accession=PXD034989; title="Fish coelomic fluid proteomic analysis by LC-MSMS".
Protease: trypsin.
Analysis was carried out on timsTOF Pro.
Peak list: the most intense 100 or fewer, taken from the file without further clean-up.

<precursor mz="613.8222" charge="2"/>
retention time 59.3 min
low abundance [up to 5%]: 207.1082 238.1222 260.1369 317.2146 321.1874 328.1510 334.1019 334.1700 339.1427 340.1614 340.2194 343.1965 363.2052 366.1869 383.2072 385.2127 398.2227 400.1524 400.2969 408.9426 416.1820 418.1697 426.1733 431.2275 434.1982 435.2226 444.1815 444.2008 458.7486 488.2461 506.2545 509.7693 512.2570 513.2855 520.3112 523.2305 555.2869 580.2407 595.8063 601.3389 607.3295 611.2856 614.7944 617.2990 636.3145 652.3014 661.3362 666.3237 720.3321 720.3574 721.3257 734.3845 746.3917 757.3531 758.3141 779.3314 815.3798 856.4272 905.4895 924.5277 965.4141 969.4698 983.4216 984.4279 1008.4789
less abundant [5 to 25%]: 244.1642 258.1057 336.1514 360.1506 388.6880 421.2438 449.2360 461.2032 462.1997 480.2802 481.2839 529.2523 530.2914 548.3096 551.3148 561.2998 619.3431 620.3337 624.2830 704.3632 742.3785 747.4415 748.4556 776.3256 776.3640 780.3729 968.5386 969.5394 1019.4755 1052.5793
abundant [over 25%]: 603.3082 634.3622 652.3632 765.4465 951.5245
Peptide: SSTWLTAYVAK
Reliability: 0.99
Other possibilities: none
Modified residues: none | Calculated mass: 1225.6343 Da | Intensity explained: 40% | Precursor neutral mass: 1225.630 Da
Fragment matches: y3 at 317.2146 | y4 at 480.2802 | y5 at 551.3148 | y6 at 652.3632 | y7 at 765.4465 | y8 at 951.5245 | y9 at 1052.5793 | b4 at 462.1997 | y7-H2O at 747.4415 | y10-H2O 2+ at 561.2998 | b3-H2O at 258.1057 | b4-H2O at 444.1815 | a4 at 434.1982 | int. TAY at 336.1514 | int. TAYV at 435.2226 | int. LTAY at 449.2360 | int. STWL at 488.2461